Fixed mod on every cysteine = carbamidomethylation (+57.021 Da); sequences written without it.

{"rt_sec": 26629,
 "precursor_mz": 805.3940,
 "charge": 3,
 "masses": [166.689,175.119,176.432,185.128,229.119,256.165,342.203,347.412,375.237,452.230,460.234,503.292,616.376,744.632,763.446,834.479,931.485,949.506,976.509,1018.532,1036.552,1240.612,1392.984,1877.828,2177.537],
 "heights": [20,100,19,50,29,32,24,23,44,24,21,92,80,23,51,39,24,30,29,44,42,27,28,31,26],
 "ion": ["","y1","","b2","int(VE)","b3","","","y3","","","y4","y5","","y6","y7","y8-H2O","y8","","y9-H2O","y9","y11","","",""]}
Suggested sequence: ALAGGGGVDVEFTGM[Oxidation]SDAFIQTVR [0.90]
Modifications: oxidation on M15; Chemical formula: C104H164N28O36S; Error: +0.7 ppm; Share of listed intensity explained: 72%; Bonds covered: 11 of 23; Protein match: Solute carrier family 25 member 43 (TRIADDRAFT_36034, B3RW99); Residues: 237-260; Measured neutral mass: 2413.160 Da; Residues whose order the peaks leave open: A1-L2, G4-T13, G14-M15, T22-V23

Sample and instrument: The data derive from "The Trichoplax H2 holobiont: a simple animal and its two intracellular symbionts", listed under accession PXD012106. The specimen is from Trichoplax sp. H2. The sample was digested using trypsin. The fragmentation method was HCD, and the measurements were made on Q Exactive.